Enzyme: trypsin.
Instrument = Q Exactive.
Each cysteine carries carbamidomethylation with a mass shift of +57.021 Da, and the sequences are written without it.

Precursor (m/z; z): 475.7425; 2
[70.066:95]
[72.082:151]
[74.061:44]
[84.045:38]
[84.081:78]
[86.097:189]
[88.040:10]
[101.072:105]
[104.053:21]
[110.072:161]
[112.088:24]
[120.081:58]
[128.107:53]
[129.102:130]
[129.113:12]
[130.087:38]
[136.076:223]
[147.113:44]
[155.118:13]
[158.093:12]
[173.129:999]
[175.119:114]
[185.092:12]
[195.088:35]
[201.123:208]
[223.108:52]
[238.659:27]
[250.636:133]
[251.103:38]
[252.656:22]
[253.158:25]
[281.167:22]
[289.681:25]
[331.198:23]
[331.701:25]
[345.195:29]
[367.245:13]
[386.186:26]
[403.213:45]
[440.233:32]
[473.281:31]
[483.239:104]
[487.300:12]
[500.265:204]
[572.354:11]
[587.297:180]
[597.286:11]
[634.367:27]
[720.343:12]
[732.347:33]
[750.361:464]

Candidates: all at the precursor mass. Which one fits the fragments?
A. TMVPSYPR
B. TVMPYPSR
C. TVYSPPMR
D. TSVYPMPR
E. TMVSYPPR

Answer C: TVYSPPMR. How many b and y ions match? 1 for A, 3 for B, 7 for C, 4 for D and 1 for E.

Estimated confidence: 99%
Fragment annotation:
* 70.07 = immonium P
* 72.08 = immonium V
* 74.06 = a1+
* 104.05 = immonium M
* 112.09 = immonium R-NH3
* 129.11 = immonium R
* 136.08 = immonium Y
* 158.09 = y1-NH3+
* 173.13 = a2+
* 175.12 = y1+
* 185.09 = internal SP
* 201.12 = b2+
* 223.11 = internal YS-CO
* 250.64 = y4++
* 251.10 = internal YS
* 386.19 = y3-NH3+
* 403.21 = y3+
* 483.24 = y4-NH3+
* 500.27 = y4+
* 587.30 = y5+
* 732.35 = y6-H2O+
* 750.36 = y6+